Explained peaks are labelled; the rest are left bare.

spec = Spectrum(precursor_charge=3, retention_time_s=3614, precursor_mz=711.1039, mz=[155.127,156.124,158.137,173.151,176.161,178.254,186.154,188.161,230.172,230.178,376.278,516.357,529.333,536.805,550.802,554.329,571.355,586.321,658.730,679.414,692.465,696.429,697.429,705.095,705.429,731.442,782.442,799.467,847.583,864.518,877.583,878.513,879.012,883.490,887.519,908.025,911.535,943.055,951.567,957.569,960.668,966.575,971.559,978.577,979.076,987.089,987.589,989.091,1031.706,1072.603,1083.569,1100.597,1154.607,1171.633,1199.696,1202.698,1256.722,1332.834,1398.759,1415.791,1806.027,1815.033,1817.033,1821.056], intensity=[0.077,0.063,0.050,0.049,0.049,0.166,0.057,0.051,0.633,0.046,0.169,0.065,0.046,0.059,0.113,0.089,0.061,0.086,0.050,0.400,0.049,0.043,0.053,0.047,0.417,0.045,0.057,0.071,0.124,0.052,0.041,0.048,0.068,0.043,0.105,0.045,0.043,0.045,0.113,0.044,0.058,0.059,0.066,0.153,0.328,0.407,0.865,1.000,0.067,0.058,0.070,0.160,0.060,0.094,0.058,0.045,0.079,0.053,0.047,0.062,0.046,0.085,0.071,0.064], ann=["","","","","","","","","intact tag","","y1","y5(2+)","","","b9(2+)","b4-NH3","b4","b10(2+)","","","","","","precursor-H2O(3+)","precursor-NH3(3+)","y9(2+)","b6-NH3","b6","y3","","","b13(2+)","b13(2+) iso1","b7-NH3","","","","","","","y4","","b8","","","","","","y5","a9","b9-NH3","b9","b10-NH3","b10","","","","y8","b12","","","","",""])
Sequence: (tmt)-GAGRVETAEAINK(tmt)K(tmt) [0.99]
Elemental formula: C84[13C]12H166N23[15N]3O27; Monoisotopic mass: 2130.2729 Da; Mass error: +7.9 ppm; Explained intensity: 36%; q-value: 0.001; Protein's organism: Desulfitobacterium hafniense; Order taken from the database: G1-R4, T7-A8

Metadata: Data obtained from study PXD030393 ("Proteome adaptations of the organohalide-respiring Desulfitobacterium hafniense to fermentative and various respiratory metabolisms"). Origin (species): Desulfitobacterium hafniense DCB-2. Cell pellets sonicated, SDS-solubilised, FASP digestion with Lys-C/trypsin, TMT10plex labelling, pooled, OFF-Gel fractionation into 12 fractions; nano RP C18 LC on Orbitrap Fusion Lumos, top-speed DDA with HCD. Experimental condition: strain: DCB-2; material: cells; extract: OFF-Gel peptide fraction; fraction: 11. The digesting enzyme was trypsin. Mass spectrometer Orbitrap Fusion Lumos, fragmentation HCD.